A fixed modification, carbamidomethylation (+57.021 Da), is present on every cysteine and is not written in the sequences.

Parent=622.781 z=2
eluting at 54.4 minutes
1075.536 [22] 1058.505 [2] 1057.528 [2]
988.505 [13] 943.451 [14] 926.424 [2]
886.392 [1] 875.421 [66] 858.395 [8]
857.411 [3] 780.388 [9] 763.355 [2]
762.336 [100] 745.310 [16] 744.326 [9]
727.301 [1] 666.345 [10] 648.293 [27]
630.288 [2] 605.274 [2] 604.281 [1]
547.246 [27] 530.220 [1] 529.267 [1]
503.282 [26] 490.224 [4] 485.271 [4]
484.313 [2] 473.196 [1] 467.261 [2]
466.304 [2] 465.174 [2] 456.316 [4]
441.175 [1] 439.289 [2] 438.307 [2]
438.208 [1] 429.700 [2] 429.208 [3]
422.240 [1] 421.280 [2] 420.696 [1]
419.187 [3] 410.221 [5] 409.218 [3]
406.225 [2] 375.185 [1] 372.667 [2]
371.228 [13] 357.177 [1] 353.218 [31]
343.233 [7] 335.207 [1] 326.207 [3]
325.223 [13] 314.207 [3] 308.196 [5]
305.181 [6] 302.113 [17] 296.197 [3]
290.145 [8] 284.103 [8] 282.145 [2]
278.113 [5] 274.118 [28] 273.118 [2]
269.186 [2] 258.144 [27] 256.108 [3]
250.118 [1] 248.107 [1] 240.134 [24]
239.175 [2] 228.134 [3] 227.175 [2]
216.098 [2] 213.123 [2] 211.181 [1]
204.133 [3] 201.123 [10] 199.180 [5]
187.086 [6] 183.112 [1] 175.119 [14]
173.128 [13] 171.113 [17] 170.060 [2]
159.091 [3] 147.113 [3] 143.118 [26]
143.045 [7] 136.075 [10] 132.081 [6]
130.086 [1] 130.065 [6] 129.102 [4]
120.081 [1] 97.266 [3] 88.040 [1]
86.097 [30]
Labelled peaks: 274.118 (a2), 503.282 (y5), 302.113 (b2), 943.451 (y8), 666.345 (y6), 136.075 (Y immonium), 780.388 (y7), 284.103 (b2-H2O), 305.181 (y3), 485.271 (y5-H2O), 129.102 (y1-H2O), 204.133 (y2), 159.091 (W immonium), 147.113 (y1), 763.355 (y7-NH3), 406.225 (y4), 926.424 (y8-NH3), 465.174 (b3), 130.086 (y1-NH3), 88.040 (a1)
Peptide candidates: {"DWYNYPTTGK": "99%"}
Monoisotopic mass: 1243.5510 Da | Bond coverage: 8 of 9 | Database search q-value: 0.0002 | Source protein: Putative outer membrane protein (PBR_0630, D8DZM3)
Likely co-fragmented peptide: GLSLINTGAEDR (2+, m/z 623.32): 171.113 (b2), 175.119 (y1), 258.144 (b3), 290.145 (y2), 371.228 (b4), 419.187 (y3), 484.313 (b5), 490.224 (y4), 547.246 (y5), 648.293 (y6), 762.336 (y7), 875.421 (y8), 988.505 (y9), 1075.536 (y10)

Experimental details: Organism: Segatella baroniae B14. Recorded for this sample: strain: B14; material: cells; medium: M2-B. The enzyme used for digestion was trypsin. The instrument in this experiment was Q Exactive HF; ions were fragmented by HCD.